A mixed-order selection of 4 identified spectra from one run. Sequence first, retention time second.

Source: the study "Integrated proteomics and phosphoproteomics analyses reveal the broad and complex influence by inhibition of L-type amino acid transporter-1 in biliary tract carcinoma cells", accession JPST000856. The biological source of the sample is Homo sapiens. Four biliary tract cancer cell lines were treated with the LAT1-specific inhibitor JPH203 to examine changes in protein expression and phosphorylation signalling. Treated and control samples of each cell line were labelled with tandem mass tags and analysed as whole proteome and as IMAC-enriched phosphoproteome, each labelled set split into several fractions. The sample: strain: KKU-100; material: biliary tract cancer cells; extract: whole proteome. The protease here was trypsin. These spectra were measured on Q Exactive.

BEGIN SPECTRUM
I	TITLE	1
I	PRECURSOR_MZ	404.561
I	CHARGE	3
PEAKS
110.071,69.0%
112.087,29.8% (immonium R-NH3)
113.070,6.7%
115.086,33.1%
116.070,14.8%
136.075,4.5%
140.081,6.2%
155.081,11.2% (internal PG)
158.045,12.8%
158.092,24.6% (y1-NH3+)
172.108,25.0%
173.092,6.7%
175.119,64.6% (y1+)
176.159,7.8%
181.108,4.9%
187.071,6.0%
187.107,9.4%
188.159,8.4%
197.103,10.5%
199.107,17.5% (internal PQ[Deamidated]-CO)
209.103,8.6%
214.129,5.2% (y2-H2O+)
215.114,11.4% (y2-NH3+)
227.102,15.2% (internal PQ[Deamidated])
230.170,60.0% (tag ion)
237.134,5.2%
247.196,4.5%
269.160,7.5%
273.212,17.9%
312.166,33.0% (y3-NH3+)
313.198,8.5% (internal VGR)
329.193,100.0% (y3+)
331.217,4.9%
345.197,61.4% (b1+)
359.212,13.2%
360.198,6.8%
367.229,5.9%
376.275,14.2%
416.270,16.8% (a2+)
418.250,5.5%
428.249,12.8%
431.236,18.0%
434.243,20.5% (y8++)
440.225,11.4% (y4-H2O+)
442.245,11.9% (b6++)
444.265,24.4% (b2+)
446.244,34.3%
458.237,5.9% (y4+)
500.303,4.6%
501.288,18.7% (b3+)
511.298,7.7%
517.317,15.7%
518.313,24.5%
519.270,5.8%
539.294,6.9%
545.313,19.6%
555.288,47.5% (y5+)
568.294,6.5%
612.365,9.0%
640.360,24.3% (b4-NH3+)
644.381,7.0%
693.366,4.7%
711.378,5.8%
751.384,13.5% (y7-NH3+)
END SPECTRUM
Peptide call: [TMT6plex]-DVGRPQ[Deamidated]PGR (firm, 99%)
RT (min): 36.7

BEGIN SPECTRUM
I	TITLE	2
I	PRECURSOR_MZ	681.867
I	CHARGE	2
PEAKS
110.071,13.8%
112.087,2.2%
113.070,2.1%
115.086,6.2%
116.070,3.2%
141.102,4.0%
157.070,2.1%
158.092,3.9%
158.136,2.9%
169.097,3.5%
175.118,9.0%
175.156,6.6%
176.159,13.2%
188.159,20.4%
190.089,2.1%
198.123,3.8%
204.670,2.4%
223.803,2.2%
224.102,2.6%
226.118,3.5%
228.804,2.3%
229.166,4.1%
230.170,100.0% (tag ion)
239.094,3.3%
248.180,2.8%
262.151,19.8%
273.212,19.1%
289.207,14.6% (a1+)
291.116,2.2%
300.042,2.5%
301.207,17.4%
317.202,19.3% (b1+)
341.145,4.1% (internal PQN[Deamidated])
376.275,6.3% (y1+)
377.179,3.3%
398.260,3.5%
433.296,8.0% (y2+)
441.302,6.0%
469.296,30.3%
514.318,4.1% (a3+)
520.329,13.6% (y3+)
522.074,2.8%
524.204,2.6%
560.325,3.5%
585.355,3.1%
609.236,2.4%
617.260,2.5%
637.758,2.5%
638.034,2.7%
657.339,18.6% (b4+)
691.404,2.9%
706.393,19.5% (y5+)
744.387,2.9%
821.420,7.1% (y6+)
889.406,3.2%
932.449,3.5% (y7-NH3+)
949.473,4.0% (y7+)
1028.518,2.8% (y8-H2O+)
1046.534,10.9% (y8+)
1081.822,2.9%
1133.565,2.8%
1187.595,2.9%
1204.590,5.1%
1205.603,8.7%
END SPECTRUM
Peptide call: [TMT6plex]-SPQN[Deamidated]GESGK[TMT6plex] (firm, 99%)
RT (min): 41.6

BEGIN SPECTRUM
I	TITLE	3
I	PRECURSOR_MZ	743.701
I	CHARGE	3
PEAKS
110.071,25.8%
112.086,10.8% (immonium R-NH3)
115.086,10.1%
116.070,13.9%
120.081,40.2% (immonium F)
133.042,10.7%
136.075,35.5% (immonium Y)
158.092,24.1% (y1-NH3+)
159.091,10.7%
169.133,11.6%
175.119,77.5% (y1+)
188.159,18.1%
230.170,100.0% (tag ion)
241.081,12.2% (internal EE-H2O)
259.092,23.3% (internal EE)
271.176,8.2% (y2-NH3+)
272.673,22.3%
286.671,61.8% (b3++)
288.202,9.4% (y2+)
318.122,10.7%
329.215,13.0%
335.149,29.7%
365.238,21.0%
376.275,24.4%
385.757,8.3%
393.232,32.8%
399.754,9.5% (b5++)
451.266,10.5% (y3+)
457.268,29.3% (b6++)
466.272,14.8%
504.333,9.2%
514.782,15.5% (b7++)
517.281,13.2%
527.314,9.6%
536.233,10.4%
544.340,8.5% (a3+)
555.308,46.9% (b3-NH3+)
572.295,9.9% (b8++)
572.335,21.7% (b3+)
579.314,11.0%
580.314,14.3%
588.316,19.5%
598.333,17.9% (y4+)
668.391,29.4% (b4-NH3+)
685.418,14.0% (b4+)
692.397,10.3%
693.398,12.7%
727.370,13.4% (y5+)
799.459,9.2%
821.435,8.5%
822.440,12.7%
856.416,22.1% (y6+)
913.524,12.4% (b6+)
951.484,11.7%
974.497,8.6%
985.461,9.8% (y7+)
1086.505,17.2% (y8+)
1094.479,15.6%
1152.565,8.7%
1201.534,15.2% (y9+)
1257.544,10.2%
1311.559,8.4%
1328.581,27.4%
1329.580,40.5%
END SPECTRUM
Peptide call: [TMT6plex]-RGEIIDN[Deamidated]DTEEEFYLR (firm, 99%)
RT (min): 95.7

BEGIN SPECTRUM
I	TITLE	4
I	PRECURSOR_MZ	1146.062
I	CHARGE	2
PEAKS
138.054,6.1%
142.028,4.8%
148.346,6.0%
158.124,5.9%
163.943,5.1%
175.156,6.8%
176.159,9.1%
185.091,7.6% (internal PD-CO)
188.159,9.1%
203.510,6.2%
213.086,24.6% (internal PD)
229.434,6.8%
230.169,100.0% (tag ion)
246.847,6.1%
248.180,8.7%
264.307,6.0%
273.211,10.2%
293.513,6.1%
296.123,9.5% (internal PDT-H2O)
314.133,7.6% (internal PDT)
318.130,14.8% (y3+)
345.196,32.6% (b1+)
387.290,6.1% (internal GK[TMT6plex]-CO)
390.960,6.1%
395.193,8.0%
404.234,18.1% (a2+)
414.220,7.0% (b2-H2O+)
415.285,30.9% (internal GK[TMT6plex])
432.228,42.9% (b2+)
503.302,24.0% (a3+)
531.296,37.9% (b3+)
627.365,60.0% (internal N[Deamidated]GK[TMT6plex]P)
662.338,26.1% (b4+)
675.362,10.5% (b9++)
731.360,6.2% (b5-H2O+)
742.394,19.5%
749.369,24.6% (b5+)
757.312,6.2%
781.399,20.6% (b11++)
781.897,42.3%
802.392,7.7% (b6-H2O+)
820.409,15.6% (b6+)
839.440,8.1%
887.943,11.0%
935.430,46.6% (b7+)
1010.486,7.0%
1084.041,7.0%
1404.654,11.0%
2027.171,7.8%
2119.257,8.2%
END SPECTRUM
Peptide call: [TMT6plex]-DSVMSAN[Deamidated]GK[TMT6plex]PDPDTVPDS (firm, 99%)
RT (min): 80.4